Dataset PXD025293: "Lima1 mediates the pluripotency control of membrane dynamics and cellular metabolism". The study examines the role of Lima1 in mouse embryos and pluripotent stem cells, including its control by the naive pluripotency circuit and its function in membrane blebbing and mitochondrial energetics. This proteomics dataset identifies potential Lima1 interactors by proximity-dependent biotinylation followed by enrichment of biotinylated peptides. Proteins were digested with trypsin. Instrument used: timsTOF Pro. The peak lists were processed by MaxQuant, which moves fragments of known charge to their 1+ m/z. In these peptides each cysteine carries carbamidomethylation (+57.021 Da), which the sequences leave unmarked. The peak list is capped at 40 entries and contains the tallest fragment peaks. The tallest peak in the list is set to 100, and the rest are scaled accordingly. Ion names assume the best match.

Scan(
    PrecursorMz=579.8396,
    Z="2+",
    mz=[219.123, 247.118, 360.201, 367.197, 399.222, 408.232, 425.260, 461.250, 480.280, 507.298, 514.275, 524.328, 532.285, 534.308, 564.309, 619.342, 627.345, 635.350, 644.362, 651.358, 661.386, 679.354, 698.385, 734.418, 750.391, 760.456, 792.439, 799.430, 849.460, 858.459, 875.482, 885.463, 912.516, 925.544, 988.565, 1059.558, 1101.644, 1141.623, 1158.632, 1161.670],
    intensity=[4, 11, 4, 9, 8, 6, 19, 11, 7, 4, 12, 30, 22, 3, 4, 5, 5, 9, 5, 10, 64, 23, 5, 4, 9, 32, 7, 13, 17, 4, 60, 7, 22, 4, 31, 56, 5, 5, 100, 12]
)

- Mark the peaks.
  399.222 -> b4, 408.232 -> y3-NH3, 425.260 -> y3, 480.280 -> b5-H2O, 507.298 -> y4-NH3, 524.328 -> y4, 635.350 -> b6, 644.362 -> y5-NH3, 661.386 -> y5, 734.418 -> b7, 760.456 -> y6, 858.459 -> y7-NH3, 875.482 -> y7, 988.565 -> y8, 1101.644 -> y9

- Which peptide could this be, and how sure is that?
  GLIDVHVHLR [99%]

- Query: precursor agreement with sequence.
  The computed m/z is 579.8407; the error is therefore -2.0 ppm.

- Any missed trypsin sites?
  None.

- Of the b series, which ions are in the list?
  b4, b6 and b7.